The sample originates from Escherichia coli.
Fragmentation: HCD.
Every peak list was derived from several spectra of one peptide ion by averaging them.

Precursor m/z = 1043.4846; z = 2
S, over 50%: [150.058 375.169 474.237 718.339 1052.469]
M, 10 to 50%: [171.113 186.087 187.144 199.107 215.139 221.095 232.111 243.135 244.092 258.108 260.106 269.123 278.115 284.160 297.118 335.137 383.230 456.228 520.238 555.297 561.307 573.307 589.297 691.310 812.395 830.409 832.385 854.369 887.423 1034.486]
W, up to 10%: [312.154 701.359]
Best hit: TLC[+57.0215]VVQEGFPTYGGLEGGAM, confident
Explained intensity: 75%
Cleavages seen: 14 of 19
Protein match: Tryptophanase (tnaA, P0A853)
Protein positions: 296-315
Protein's organism: Escherichia coli
Assigned peaks: 150.06 y1; 171.11 int(GL); 186.09 int(GGA); 187.14 a2; 199.11 int(PT); 215.14 b2; 221.10 y2; 243.14 int(LE); 244.09 int(EGG); 258.11 int(QE); 260.11 y3-H2O; 278.12 y3; 335.14 y4; 375.17 b3; 456.23 b4-H2O; 474.24 b4; 555.30 b5-H2O; 573.31 b5; 589.30 int(PTYGGL); 691.31 y8; 701.36 b6; 812.40 b7-H2O; 830.41 b7; 854.37 y9; 887.42 b8; 1034.49 b9; 1052.47 y11